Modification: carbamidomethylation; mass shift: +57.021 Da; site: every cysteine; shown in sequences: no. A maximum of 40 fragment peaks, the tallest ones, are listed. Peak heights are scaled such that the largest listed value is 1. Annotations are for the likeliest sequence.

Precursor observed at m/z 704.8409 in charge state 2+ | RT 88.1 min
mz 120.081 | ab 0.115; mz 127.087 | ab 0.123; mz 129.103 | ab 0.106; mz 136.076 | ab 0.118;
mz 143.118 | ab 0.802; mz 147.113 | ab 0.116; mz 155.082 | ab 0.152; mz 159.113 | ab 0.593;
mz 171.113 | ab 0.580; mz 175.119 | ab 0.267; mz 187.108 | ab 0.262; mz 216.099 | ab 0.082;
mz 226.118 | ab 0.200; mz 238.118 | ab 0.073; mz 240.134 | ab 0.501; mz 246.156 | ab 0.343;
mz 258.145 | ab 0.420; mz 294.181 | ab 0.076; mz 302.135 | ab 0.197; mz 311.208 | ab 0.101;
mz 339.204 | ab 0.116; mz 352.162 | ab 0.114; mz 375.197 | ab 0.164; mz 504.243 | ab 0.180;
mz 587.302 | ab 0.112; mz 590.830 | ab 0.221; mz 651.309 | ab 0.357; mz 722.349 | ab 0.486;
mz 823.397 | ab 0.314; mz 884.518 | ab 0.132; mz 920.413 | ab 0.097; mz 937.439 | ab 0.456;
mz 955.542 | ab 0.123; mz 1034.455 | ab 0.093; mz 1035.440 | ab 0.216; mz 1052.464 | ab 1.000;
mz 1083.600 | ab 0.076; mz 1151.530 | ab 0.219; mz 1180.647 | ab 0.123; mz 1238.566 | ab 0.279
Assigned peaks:
120.081  imm. F
143.118  a2
159.113  int(SV-CO)
171.113  b2
175.119  y1
187.108  int(SV)
216.099  int(NT)
240.134  b3-H2O
246.156  y2
258.145  b3
302.135  int(SVD)
339.204  b4-H2O
375.197  y3
504.243  y4
651.309  y5
722.349  y6
823.397  y7
920.413  y8-NH3
937.439  y8
1034.455  y9-H2O
1035.440  y9-NH3
1052.464  y9
1151.530  y10
1238.566  y11
First choice: GLSVDNTAFEEAR - near certain
Mods: none; Elemental formula: C59H93N17O23; Theoretical neutral mass: 1407.6630 Da; Mass error: +3.0 ppm; Matched intensity: 81%; Backbone bonds with an ion: 11 of 12; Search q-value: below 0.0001; Residues the ladder does not order: G1-L2

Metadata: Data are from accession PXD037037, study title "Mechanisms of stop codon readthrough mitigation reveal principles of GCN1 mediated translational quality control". The study's record names Caenorhabditis elegans and Homo sapiens. Digested with trypsin. Data were collected with HCD fragmentation on Q Exactive HF.